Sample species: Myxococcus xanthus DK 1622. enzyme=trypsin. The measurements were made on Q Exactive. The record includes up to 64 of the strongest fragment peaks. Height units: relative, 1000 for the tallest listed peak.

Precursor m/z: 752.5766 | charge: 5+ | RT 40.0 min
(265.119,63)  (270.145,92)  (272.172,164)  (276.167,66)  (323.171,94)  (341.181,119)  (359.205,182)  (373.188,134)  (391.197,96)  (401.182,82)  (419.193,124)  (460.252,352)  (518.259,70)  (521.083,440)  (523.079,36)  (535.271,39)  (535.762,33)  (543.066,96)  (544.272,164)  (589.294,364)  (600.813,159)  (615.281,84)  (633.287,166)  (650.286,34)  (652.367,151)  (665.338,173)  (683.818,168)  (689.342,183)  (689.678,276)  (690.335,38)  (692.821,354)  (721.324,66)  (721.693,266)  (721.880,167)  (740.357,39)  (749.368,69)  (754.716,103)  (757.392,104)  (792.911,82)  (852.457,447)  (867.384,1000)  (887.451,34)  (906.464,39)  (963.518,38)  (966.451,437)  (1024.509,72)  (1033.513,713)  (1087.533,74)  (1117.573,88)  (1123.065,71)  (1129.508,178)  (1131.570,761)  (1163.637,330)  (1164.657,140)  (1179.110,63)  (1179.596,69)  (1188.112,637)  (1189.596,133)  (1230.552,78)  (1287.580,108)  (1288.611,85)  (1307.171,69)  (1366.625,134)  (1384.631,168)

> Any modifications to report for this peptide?
No reportable modification.

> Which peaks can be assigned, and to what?
m/z 867.384: y7
m/z 1131.570: b22 2+
m/z 1033.513: b20 2+
m/z 1188.112: b23 2+
m/z 966.451: y8
m/z 589.294: y5
m/z 692.821: y12 2+
m/z 460.252: y4
m/z 689.678: b20 3+ isotope
m/z 721.693: b21 3+
m/z 689.342: b20 3+
m/z 359.205: y3
m/z 1129.508: y9
m/z 665.338: b12 2+
m/z 1384.631: y12
m/z 683.818: y12-H2O 2+
m/z 721.880: b13 2+
m/z 633.287: PGTYVD internal
m/z 272.172: y2
m/z 544.272: b10 2+
m/z 600.813: b11 2+
m/z 1366.625: y12-H2O
m/z 419.193: PGTY internal
m/z 1287.580: y11
m/z 757.392: b14 2+
m/z 754.716: b22 3+
m/z 792.911: b15 2+
m/z 1230.552: y10
m/z 1087.533: b10
m/z 1024.509: b20-H2O 2+
m/z 1123.065: b22-NH3 2+
m/z 518.259: PGTYV internal
m/z 1307.171: b26-NH3 2+
m/z 749.368: y13 2+
m/z 1179.596: b23-NH3 2+
m/z 265.119: TY internal
m/z 1179.110: b23-H2O 2+
m/z 740.357: y13-H2O 2+
m/z 535.271: b10-H2O 2+
m/z 887.451: b8
m/z 535.762: b10-NH3 2+

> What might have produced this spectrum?
KKQDTTGQAEIELAAGHTGEPVLPGTYVDYETSPR
Reliability: 0.99

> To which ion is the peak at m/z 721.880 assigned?
The ion at m/z 721.880 is b13 2+, corresponding to the first 13 residues (KKQDTTGQAEIEL), charge 2+.